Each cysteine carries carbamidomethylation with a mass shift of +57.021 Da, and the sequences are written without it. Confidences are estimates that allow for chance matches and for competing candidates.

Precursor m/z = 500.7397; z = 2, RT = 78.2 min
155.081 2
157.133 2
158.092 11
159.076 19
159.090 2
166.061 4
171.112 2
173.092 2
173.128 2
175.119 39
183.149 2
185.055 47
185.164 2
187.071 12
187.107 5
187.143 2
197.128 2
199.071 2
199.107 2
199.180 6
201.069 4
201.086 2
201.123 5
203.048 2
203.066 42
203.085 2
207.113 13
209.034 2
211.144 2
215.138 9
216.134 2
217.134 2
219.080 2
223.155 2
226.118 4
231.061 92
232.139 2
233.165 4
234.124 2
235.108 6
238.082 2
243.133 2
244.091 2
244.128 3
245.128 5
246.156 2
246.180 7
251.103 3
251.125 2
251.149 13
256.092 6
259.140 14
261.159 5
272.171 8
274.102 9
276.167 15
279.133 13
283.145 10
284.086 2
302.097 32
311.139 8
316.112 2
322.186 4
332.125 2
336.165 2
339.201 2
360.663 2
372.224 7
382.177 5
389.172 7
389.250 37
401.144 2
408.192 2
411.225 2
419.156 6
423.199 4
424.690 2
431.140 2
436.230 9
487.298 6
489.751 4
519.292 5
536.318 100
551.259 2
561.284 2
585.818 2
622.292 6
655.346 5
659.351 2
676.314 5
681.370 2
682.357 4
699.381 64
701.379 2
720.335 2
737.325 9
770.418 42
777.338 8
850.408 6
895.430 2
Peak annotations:
y1-NH3: 158.09
internal DA-CO: 159.08
y1: 175.12
internal DA: 187.07
internal LT-CO: 187.14
internal LT-H2O: 197.13
a2: 203.07
internal AY-CO: 207.11
internal LT: 215.14
b2: 231.06
internal FL-CO: 233.17
internal AY: 235.11
y2-NH3: 259.14
internal FL: 261.16
a3: 274.10
y2: 276.17
internal YF-CO: 283.15
b3-H2O: 284.09
b3: 302.10
internal YF: 311.14
y3-NH3: 372.22
internal AYF: 382.18
y3: 389.25
y4-NH3: 519.29
y4: 536.32
y5-H2O: 681.37
y5-NH3: 682.36
y5: 699.38
y6: 770.42
Rank 1: DDAYFLTR - 0.99
Mods: none | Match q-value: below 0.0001 | From protein: Glycosyl transferase family 2 (SPO2598, Q5LQ95) | Residues: 39-46 | Neutral mass: 999.465 Da | Stretches of unproven order: none

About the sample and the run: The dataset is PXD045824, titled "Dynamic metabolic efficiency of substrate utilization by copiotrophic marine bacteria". Species listed for the study: Alteromonas macleodii and Ruegeria pomeroyi DSS-3. The sample: strain: DSS-3; material: cells; medium: acetate. The peptides result from digestion with trypsin. Analysis was carried out on Orbitrap Fusion.